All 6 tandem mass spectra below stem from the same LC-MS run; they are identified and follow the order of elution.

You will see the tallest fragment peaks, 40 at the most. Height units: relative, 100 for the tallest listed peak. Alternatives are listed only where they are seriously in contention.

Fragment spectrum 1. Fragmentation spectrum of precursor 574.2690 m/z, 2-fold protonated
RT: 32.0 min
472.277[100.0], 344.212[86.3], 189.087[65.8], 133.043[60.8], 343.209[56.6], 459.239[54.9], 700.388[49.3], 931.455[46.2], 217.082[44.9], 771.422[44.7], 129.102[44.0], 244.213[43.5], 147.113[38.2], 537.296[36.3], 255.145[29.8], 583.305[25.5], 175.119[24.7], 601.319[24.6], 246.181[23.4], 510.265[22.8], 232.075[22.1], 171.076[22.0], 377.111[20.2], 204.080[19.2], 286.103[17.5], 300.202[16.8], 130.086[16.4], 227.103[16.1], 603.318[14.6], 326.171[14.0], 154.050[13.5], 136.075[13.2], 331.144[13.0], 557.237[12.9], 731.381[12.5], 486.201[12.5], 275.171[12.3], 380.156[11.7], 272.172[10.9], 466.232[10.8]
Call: SEC[Carbamidomethyl]AVEPEVK
Probability correct: 99%
Source protein: Phosphoinositide phosphatase, putative (EHI_141860, C4LW32)
Measured neutral mass: 1146.523 Da
Order not fixed by the main ion series: S1-E2, P7-E8
Annotation:
472.277[100.0] <y4>, 344.212[86.3] <unassigned>, 189.087[65.8] <a2>, 133.043[60.8] <imm C(cam)>, 343.209[56.6] <unassigned>, 459.239[54.9] <unassigned>, 700.388[49.3] <y6>, 931.455[46.2] <y8>, 217.082[44.9] <b2>, 771.422[44.7] <y7>, 129.102[44.0] <y1-H2O>, 244.213[43.5] <unassigned>, 147.113[38.2] <y1>, 537.296[36.3] <unassigned>, 255.145[29.8] <unassigned>, 583.305[25.5] <y5-H2O>, 175.119[24.7] <unassigned>, 601.319[24.6] <y5>, 246.181[23.4] <y2>, 510.265[22.8] <unassigned>, 232.075[22.1] <internal C[Carbamidomethyl]A>, 171.076[22.0] <unassigned>, 377.111[20.2] <b3>, 204.080[19.2] <internal C[Carbamidomethyl]A-CO>, 286.103[17.5] <unassigned>, 300.202[16.8] <unassigned>, 130.086[16.4] <y1-NH3>, 227.103[16.1] <internal EP>, 603.318[14.6] <unassigned>, 326.171[14.0] <internal VEP>, 154.050[13.5] <unassigned>, 136.075[13.2] <unassigned>, 331.144[13.0] <internal C[Carbamidomethyl]AV>, 557.237[12.9] <unassigned>, 731.381[12.5] <unassigned>, 486.201[12.5] <unassigned>, 275.171[12.3] <unassigned>, 380.156[11.7] <unassigned>, 272.172[10.9] <unassigned>, 466.232[10.8] <y8(2+)>

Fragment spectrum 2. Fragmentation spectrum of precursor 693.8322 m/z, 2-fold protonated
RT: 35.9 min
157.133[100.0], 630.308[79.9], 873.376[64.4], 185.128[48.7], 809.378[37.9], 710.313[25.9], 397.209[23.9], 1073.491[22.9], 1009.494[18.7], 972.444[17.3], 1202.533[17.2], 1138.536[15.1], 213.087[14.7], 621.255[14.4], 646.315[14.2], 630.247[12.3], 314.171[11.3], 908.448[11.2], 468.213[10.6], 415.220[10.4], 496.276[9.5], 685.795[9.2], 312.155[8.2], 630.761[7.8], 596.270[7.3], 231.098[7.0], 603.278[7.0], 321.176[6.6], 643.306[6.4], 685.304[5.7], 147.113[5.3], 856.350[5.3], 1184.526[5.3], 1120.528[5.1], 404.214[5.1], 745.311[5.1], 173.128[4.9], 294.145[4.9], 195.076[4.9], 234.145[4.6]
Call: AIETVYNQM[Oxidation]SSK
Probability correct: 99%
Source protein: Gal/GalNAc lectin heavy subunit, putative (EHI_046650, C4M7A1)
Measured neutral mass: 1385.650 Da
Order not fixed by the main ion series: A1-I2
Annotation:
157.133[100.0] <a2>, 630.308[79.9] <unassigned>, 873.376[64.4] <y7>, 185.128[48.7] <b2>, 809.378[37.9] <y7-CH4SO>, 710.313[25.9] <y6>, 397.209[23.9] <b4-H2O>, 1073.491[22.9] <y9>, 1009.494[18.7] <y9-CH4SO>, 972.444[17.3] <y8>, 1202.533[17.2] <y10>, 1138.536[15.1] <y10-CH4SO>, 213.087[14.7] <internal ET-H2O>, 621.255[14.4] <unassigned>, 646.315[14.2] <y6-CH4SO>, 630.247[12.3] <unassigned>, 314.171[11.3] <b3>, 908.448[11.2] <y8-CH4SO>, 468.213[10.6] <y4>, 415.220[10.4] <b4>, 496.276[9.5] <b5-H2O>, 685.795[9.2] <unassigned>, 312.155[8.2] <unassigned>, 630.761[7.8] <unassigned>, 596.270[7.3] <y5>, 231.098[7.0] <internal ET>, 603.278[7.0] <unassigned>, 321.176[6.6] <y3>, 643.306[6.4] <unassigned>, 685.304[5.7] <unassigned>, 147.113[5.3] <y1>, 856.350[5.3] <y7-NH3>, 1184.526[5.3] <y10-H2O>, 1120.528[5.1] <unassigned>, 404.214[5.1] <y4-CH4SO>, 745.311[5.1] <unassigned>, 173.128[4.9] <unassigned>, 294.145[4.9] <unassigned>, 195.076[4.9] <unassigned>, 234.145[4.6] <y2>

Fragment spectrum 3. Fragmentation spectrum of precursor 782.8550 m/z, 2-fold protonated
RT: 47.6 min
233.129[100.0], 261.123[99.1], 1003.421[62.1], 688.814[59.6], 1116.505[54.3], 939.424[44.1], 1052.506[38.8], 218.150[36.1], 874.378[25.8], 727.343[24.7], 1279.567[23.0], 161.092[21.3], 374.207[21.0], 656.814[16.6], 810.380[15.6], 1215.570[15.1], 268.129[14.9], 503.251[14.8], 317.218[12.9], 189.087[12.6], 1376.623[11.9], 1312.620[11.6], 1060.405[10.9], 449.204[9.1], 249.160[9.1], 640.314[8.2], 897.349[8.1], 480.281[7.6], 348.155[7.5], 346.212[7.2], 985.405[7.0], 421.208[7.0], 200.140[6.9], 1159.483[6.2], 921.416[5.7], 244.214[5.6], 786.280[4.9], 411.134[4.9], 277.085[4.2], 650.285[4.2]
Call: TSPYIEM[Oxidation]SC[Carbamidomethyl]YVAK
Probability correct: 99%
Measured neutral mass: 1563.695 Da
Order not fixed by the main ion series: T1-S2, A12-K13
Annotation:
233.129[100.0] <internal PY-CO>, 261.123[99.1] <internal PY>, 1003.421[62.1] <y8>, 688.814[59.6] <y11(2+)>, 1116.505[54.3] <y9>, 939.424[44.1] <y8-CH4SO>, 1052.506[38.8] <y9-CH4SO>, 218.150[36.1] <y2>, 874.378[25.8] <y7>, 727.343[24.7] <y6>, 1279.567[23.0] <y10>, 161.092[21.3] <a2>, 374.207[21.0] <internal PYI>, 656.814[16.6] <y11-CH4SO(2+)>, 810.380[15.6] <y7-CH4SO>, 1215.570[15.1] <y10-CH4SO>, 268.129[14.9] <b3-H2O>, 503.251[14.8] <internal PYIE>, 317.218[12.9] <y3>, 189.087[12.6] <b2>, 1376.623[11.9] <y11>, 1312.620[11.6] <y11-CH4SO>, 1060.405[10.9] <unassigned>, 449.204[9.1] <b4>, 249.160[9.1] <unassigned>, 640.314[8.2] <y5>, 897.349[8.1] <unassigned>, 480.281[7.6] <y4>, 348.155[7.5] <internal SPY>, 346.212[7.2] <unassigned>, 985.405[7.0] <y8-H2O>, 421.208[7.0] <a4>, 200.140[6.9] <y2-H2O>, 1159.483[6.2] <unassigned>, 921.416[5.7] <unassigned>, 244.214[5.6] <unassigned>, 786.280[4.9] <unassigned>, 411.134[4.9] <internal SC[Carbamidomethyl]Y>, 277.085[4.2] <internal EM[Oxidation]>, 650.285[4.2] <internal PYIEM[Oxidation]>

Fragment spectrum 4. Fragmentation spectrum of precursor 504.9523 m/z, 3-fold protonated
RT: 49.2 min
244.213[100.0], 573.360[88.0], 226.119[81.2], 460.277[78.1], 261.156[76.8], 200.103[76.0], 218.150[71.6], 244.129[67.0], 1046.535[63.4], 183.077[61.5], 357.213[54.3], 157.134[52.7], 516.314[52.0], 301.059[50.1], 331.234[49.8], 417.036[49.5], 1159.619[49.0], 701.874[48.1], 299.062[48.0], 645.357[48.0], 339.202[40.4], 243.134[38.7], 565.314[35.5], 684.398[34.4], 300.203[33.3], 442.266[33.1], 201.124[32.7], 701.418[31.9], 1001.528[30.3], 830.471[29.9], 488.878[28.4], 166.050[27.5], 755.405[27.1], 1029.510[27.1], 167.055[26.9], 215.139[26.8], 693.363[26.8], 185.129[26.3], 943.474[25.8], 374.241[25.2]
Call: AQALKENIEAAINK
Probability correct: 99%
Source protein: Calponin homology domain protein, putative (EHI_199000, C4LWU6)
Measured neutral mass: 1511.835 Da
Order not fixed by the main ion series: A1-Q2, A3-L4, E6-N7, N13-K14
Annotation:
244.213[100.0] <unassigned>, 573.360[88.0] <unassigned>, 226.119[81.2] <unassigned>, 460.277[78.1] <unassigned>, 261.156[76.8] <y2>, 200.103[76.0] <b2>, 218.150[71.6] <unassigned>, 244.129[67.0] <y2-NH3>, 1046.535[63.4] <unassigned>, 183.077[61.5] <b2-NH3>, 357.213[54.3] <y3-NH3>, 157.134[52.7] <unassigned>, 516.314[52.0] <y5>, 301.059[50.1] <unassigned>, 331.234[49.8] <unassigned>, 417.036[49.5] <unassigned>, 1159.619[49.0] <unassigned>, 701.874[48.1] <unassigned>, 299.062[48.0] <unassigned>, 645.357[48.0] <y6>, 339.202[40.4] <unassigned>, 243.134[38.7] <unassigned>, 565.314[35.5] <y10(2+)>, 684.398[34.4] <unassigned>, 300.203[33.3] <unassigned>, 442.266[33.1] <internal ALKE>, 201.124[32.7] <unassigned>, 701.418[31.9] <unassigned>, 1001.528[30.3] <y9>, 830.471[29.9] <unassigned>, 488.878[28.4] <unassigned>, 166.050[27.5] <unassigned>, 755.405[27.1] <b7>, 1029.510[27.1] <unassigned>, 167.055[26.9] <unassigned>, 215.139[26.8] <unassigned>, 693.363[26.8] <unassigned>, 185.129[26.3] <unassigned>, 943.474[25.8] <unassigned>, 374.241[25.2] <y3>
Likely interfering peptide: IDKLSEEQIELAK (3+, m/z 505.95): y2 218.150, y3 331.234, y4 460.277, y5 573.360, y6 701.418, b8 943.474, y9 1046.535, y10 1159.619

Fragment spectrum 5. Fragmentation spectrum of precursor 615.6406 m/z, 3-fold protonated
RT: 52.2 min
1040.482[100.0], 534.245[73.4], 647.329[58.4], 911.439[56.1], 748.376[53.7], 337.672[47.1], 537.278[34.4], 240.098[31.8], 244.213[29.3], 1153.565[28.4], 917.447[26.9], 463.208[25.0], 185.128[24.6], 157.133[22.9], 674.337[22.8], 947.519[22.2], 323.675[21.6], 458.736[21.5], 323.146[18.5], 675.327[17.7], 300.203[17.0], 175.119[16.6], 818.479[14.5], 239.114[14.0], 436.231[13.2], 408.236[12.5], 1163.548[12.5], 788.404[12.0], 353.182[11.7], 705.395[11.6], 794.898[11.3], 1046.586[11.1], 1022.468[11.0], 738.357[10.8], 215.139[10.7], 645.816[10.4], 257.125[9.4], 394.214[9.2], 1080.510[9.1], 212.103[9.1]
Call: QQIANHIEYTLAC[Carbamidomethyl]QR
Probability correct: 99%
Measured neutral mass: 1843.900 Da
Order not fixed by the main ion series: A4-N5, C13-Q14
Annotation:
1040.482[100.0] <y8>, 534.245[73.4] <y4>, 647.329[58.4] <y5>, 911.439[56.1] <y7>, 748.376[53.7] <y6>, 337.672[47.1] <b6-H2O(2+)>, 537.278[34.4] <b5-H2O>, 240.098[31.8] <b2-NH3>, 244.213[29.3] <unassigned>, 1153.565[28.4] <y9>, 917.447[26.9] <b8-NH3>, 463.208[25.0] <y3>, 185.128[24.6] <unassigned>, 157.133[22.9] <unassigned>, 674.337[22.8] <b6-H2O>, 947.519[22.2] <unassigned>, 323.675[21.6] <unassigned>, 458.736[21.5] <b8-H2O(2+)>, 323.146[18.5] <internal ANH>, 675.327[17.7] <b6-NH3>, 300.203[17.0] <unassigned>, 175.119[16.6] <y1>, 818.479[14.5] <unassigned>, 239.114[14.0] <b2-H2O>, 436.231[13.2] <internal IANH>, 408.236[12.5] <unassigned>, 1163.548[12.5] <unassigned>, 788.404[12.0] <b7-NH3>, 353.182[11.7] <b3-NH3>, 705.395[11.6] <unassigned>, 794.898[11.3] <y13(2+)>, 1046.586[11.1] <unassigned>, 1022.468[11.0] <y8-H2O>, 738.357[10.8] <y12(2+)>, 215.139[10.7] <internal TL>, 645.816[10.4] <y10(2+)>, 257.125[9.4] <b2>, 394.214[9.2] <b7-H2O(2+)>, 1080.510[9.1] <b9-NH3>, 212.103[9.1] <unassigned>
Likely interfering peptide: ALVEIEGKPFK (2+, m/z 615.86): b2 185.128, y6 705.395, y7 818.479, y8 947.519, y9 1046.586

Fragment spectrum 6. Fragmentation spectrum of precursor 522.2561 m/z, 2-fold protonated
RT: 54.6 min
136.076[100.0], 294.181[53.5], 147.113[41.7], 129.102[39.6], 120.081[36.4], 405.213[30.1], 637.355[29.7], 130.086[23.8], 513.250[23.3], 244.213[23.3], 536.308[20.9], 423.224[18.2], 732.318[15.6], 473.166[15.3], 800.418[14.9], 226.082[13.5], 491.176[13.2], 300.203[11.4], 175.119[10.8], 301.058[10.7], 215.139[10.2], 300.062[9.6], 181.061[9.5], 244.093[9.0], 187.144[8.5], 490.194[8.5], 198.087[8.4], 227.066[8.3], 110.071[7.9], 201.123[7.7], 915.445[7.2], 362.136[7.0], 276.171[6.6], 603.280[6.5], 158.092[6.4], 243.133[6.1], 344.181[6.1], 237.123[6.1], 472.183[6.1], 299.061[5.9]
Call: QDYTIEFK
Probability correct: 99%
Measured neutral mass: 1042.498 Da
Order not fixed by the main ion series: none
Annotation:
136.076[100.0] <imm Y>, 294.181[53.5] <y2>, 147.113[41.7] <y1>, 129.102[39.6] <y1-H2O>, 120.081[36.4] <imm F>, 405.213[30.1] <y3-H2O>, 637.355[29.7] <y5>, 130.086[23.8] <y1-NH3>, 513.250[23.3] <precursor-H2O(2+)>, 244.213[23.3] <unassigned>, 536.308[20.9] <y4>, 423.224[18.2] <y3>, 732.318[15.6] <b6-H2O>, 473.166[15.3] <unassigned>, 800.418[14.9] <y6>, 226.082[13.5] <b2-H2O>, 491.176[13.2] <b4-NH3>, 300.203[11.4] <unassigned>, 175.119[10.8] <unassigned>, 301.058[10.7] <unassigned>, 215.139[10.2] <internal TI>, 300.062[9.6] <unassigned>, 181.061[9.5] <unassigned>, 244.093[9.0] <b2>, 187.144[8.5] <internal TI-CO>, 490.194[8.5] <b4-H2O>, 198.087[8.4] <unassigned>, 227.066[8.3] <b2-NH3>, 110.071[7.9] <unassigned>, 201.123[7.7] <unassigned>, 915.445[7.2] <y7>, 362.136[7.0] <unassigned>, 276.171[6.6] <y2-H2O>, 603.280[6.5] <b5-H2O>, 158.092[6.4] <unassigned>, 243.133[6.1] <internal IE>, 344.181[6.1] <internal TIE>, 237.123[6.1] <unassigned>, 472.183[6.1] <unassigned>, 299.061[5.9] <unassigned>

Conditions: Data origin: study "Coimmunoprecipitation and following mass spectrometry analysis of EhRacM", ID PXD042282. Organism(s): Entamoeba histolytica HM-1:IMSS. Experimental condition: strain: HM-1:IMSS; material: trophozoites; genotype: HA-EhRacM overexpression; treatment: DSP crosslinking; medium: BIS medium; extract: anti-HA co-immunoprecipitation eluate. The proteins underwent trypsin digestion. Note that the instrument was Orbitrap Fusion Lumos.